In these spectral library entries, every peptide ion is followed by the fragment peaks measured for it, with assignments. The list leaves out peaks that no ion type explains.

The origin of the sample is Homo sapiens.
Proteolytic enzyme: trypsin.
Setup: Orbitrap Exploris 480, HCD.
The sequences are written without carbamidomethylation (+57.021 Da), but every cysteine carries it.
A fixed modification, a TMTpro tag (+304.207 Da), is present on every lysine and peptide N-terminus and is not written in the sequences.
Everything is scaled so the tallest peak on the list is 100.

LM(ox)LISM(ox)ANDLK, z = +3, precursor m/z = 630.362
183.11  4 "int IS-H2O"
191.08  7 "int M(ox)A-CO"
201.12  4 "int IS"
217.06  4 "int SM(ox)-H2O"
219.08  8 "int M(ox)A"
230.08  4 "int ND"
235.07  25 "int SM(ox)"
301.11  5 "int AND"
305.21  26 "cleaved tag"
306.11  4 "int SM(ox)A"
390.30  19 "a1"
418.30  94 "b1"
451.32  82 "y1"
501.33  21 "b2-CH4SO"
564.40  43 "y2"
565.33  61 "b2"
614.42  19 "b3-CH4SO"
650.42  19 "a3"
678.42  100 "b3"
727.50  15 "b4-CH4SO"
763.50  9 "a4"
791.50  37 "b4"
793.47  16 "y4"
814.54  5 "b5-CH4SO"
847.48  5 "y5-NH3"
860.52  8 "b5-H2O"
864.51  15 "y5"
878.53  9 "b5"
1034.58  7 "y7-CH4SO"
1035.58  7 "y7-CH4SO iso1"
Posterior probability: 0.99

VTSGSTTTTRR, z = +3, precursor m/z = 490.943
112.09  24 "imm R-NH3"
158.09  9 "y1-NH3"
175.12  100 "y1"
305.21  15 "cleaved tag"
317.68  8 "y5^2"
404.28  31 "b1"
415.24  9 "y3-NH3"
487.32  9 "b2-H2O"
505.33  16 "b2"
516.29  15 "y4-NH3"
533.31  8 "y4"
592.36  10 "b3"
617.34  15 "y5-NH3"
649.38  24 "b4"
736.41  12 "b5"
862.44  7 "y8-NH3"
949.47  8 "y9-NH3"
1050.52  14 "y10-NH3"
1067.54  8 "y10"
Posterior probability: 0.99

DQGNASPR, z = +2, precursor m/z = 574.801
112.09  8 "imm R-NH3"
158.09  7 "y1-NH3"
175.12  23 "y1"
255.14  34 "y2-NH3"
272.17  15 "y2"
305.21  7 "cleaved tag"
342.18  8 "y3-NH3"
359.20  10 "y3"
420.24  22 "b1"
430.24  4 "y4"
527.26  4 "y5-NH3"
548.30  5 "b2"
565.80  5 "parent-H2O^2"
601.30  6 "y6"
605.32  8 "b3"
711.35  5 "y7-H2O"
712.34  9 "y7-NH3"
719.36  13 "b4"
729.36  100 "y7"
762.40  6 "a5"
790.40  16 "b5"
849.43  5 "a6"
859.42  7 "b6-H2O"
877.43  16 "b6"
Posterior probability: 0.99

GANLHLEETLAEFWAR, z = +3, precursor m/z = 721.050
110.07  100 "imm H"
120.08  39 "imm F"
159.09  17 "imm W"
175.12  16 "y1"
215.14  3 "int TL"
251.15  4 "int LH"
305.21  15 "cleaved tag"
362.24  3 "b1"
399.23  25 "b5^2"
433.27  5 "b2"
455.77  5 "b6^2"
520.30  10 "b7^2"
547.31  34 "b3"
579.30  8 "y4"
584.82  6 "b8^2"
626.34  6 "b9-H2O^2"
632.40  14 "a4"
635.34  4 "b9^2"
660.40  67 "b4"
708.34  5 "y5"
779.38  12 "y6"
892.47  7 "y7"
993.51  16 "y8"
1122.55  17 "y9"
1233.59  4 "y10-H2O"
1251.60  29 "y10"
1364.68  28 "y11"
1501.74  6 "y12"
Posterior probability: 0.99

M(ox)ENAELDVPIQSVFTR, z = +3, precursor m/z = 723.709
120.08  8 "imm F"
173.09  2 "int AE-CO"
175.12  9 "y1"
183.15  20 "int PI-CO"
187.11  3 "int SV"
197.13  4 "int VP"
201.09  5 "int AE"
211.14  7 "int PI"
216.10  2 "int QS"
229.12  5 "int LD"
276.17  3 "y2"
305.21  6 "cleaved tag"
334.17  3 "int SVF"
339.20  9 "int PIQ"
406.21  3 "y3-NH3"
423.23  5 "y3"
426.23  3 "int PIQS"
452.25  17 "b1"
474.27  5 "y8^2"
517.29  3 "b2-CH4SO"
522.30  4 "y4"
581.29  9 "b2"
609.33  14 "y5"
631.34  6 "b3-CH4SO"
695.33  19 "b3"
702.37  6 "y12^2"
719.38  3 "y6-H2O"
720.36  4 "y6-NH3"
737.39  27 "y6"
766.37  23 "b4"
831.42  11 "b5-CH4SO"
850.48  11 "y7"
878.39  3 "b5-NH3"
895.41  28 "b5"
929.52  4 "y8-H2O"
930.51  4 "y8-NH3"
944.50  3 "b6-CH4SO"
947.53  100 "y8"
1008.50  2 "b6"
1046.60  10 "y9"
1059.52  16 "b7-CH4SO"
1123.52  18 "b7"
1158.59  3 "b8-CH4SO"
1161.62  12 "y10"
1274.71  4 "y11"
Posterior probability: 0.99